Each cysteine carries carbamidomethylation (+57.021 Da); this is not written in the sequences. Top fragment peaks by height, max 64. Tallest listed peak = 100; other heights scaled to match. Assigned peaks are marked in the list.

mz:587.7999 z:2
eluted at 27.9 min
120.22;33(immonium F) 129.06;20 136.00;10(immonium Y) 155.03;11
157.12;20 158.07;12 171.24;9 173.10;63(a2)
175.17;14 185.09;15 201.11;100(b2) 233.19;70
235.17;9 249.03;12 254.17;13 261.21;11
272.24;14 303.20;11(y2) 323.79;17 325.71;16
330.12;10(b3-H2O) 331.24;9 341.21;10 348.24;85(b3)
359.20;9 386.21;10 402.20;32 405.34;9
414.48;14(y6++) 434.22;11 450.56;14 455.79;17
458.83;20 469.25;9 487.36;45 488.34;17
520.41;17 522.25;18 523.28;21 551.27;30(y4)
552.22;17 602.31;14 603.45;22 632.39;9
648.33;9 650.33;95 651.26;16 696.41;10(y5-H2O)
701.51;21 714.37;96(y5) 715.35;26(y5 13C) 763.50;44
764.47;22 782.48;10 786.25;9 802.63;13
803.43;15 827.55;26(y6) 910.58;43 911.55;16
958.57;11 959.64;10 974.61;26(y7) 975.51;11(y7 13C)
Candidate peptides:
1. AEFIYTM[Oxidation]RK: 99%
Molecular formula: C53H83N13O15S
Calculated monoisotopic mass: 1173.5852 Da
Error: +0.0 ppm
Share of listed intensity explained: 37%
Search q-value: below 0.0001
Protein match: Energy-dependent translational throttle protein EttA (ettA, I7FI28)
Protein's organism: Mycolicibacterium smegmatis

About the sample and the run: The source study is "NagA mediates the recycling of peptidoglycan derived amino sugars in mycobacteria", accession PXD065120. The origin of the sample is Mycolicibacterium smegmatis. Sample details: material: whole cells; medium: Middlebrook 7H9; time: mid-exponential phase (OD600 0.8); genotype: wild type. Proteolytic enzyme: trypsin. The measurements were made on Orbitrap Fusion. Fragment m/z values are accurate only to about 0.5.